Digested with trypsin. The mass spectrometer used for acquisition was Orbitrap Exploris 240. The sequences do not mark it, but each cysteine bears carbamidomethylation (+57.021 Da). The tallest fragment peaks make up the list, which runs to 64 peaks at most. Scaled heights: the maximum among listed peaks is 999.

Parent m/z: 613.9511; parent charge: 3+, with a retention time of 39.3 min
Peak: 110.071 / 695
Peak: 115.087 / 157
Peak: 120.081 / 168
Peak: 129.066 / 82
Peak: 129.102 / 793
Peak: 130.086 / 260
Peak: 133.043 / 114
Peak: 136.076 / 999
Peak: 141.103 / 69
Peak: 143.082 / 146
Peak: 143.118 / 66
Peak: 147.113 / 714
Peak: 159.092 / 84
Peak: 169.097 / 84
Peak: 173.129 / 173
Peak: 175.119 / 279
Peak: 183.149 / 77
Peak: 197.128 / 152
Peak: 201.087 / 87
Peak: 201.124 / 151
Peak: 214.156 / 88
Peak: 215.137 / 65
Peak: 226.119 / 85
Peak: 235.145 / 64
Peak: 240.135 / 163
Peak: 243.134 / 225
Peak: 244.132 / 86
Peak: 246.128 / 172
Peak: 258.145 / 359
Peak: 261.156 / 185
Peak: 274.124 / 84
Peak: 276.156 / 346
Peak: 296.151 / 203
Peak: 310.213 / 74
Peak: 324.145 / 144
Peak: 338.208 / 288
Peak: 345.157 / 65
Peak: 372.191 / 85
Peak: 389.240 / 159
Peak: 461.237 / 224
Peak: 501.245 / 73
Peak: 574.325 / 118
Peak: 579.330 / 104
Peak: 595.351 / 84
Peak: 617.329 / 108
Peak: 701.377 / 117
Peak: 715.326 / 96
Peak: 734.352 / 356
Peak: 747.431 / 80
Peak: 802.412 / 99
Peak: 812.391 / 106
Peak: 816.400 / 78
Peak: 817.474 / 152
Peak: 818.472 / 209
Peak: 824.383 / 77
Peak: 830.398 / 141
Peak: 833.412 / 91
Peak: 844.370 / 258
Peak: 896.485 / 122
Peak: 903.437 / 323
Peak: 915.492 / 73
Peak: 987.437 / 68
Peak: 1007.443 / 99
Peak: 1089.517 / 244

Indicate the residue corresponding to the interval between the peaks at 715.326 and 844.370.
Peak-to-peak difference 129.044; matches glutamate (E), residue mass 129.043.

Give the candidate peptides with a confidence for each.
1) VGKDDEAEYVCIAENK, 0.99

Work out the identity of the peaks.
147.113 y1 | 261.156 y2 | 461.237 y4 | 574.325 y5 | 734.352 y6 | 715.326 b7 | 844.370 b8 | 1007.443 b9 | 130.086 y1-NH3 | 244.132 y2-NH3 | 372.191 y3-H2O | 816.400 y7-NH3 | 129.102 a2 | 345.157 int. CIA | 133.043 imm C(cam) | 136.076 imm Y

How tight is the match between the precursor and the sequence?
theoretical_mz=613.9525; error=-2.3 ppm.

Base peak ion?
m/z 136.076 corresponds to imm Y, i.e. the immonium ion of tyrosine.

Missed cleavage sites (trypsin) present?
Missed after K3; count 1.

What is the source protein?
Neural cell adhesion molecule 1 (NCAM1, G1SQI4), residues 275 to 290.